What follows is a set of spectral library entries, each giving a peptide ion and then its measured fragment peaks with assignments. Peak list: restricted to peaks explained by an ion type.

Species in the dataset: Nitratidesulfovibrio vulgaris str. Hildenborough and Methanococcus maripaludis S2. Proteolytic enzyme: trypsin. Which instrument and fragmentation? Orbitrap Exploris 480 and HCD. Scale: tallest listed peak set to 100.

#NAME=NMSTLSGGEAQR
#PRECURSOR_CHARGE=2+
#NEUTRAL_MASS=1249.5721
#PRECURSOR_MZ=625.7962
Peak m/z	I(rel)	Annotation
104.053	8	immonium M
175.117	16	y1
218.097	38	a2
229.066	7	b2-NH3
246.092	42	b2
315.113	10	b3-H2O
333.124	9	b3
374.218	9	y3
416.159	16	b4-H2O
560.285	9	y5
617.306	58	y6
704.335	100	y7
817.419	45	y8
918.459	54	y9
1005.500	84	y10
$$$$
Assignment confidence: 99%